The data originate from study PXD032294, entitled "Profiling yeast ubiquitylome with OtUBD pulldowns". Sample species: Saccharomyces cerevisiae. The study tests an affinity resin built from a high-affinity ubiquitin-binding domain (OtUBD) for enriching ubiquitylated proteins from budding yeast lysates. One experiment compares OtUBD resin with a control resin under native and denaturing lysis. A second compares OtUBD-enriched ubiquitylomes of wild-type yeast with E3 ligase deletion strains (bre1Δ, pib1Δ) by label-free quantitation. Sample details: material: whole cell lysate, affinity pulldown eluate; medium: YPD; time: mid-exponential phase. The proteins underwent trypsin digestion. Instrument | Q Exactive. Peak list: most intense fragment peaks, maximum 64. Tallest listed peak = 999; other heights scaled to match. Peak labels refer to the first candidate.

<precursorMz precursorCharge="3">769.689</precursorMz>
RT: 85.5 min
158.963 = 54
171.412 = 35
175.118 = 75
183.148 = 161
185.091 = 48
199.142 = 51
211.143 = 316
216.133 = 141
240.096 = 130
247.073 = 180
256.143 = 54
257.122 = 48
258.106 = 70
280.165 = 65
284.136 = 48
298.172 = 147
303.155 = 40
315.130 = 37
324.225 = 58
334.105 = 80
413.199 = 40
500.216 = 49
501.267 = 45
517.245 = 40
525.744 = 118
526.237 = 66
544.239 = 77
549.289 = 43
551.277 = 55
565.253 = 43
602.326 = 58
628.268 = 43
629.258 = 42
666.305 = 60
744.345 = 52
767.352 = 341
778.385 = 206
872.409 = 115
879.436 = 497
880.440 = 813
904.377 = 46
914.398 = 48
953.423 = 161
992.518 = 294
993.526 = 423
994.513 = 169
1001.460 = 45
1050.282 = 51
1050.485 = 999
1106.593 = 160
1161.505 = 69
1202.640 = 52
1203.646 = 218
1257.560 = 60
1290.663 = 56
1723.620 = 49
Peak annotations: y4 = 551.277 | y5 +D = 666.305 | y6 +T = 767.352 | y7 +W = 953.423 | y8 +P = 1050.485 | y8²⁺ = 525.744 | b2 +SK = 216.133 | b5 +EGV = 501.267 | b7 +NE = 744.345 | b8 +Q = 872.409 | b9 +E = 1001.460 | b10²⁺ +Q = 565.253 | b11 +Q = 1257.560 | y9-NH3 = 1161.505 | int PWTDQ = 628.268
Top hit: SKEGVNEQEQQPWTDQFEK, 0.99
Modifications: none
Elemental formula: C99H147N27O37
Calculated monoisotopic mass: 2306.0451 Da
Backbone bonds with an ion: 11 of 18
Measured neutral mass: 2306.045 Da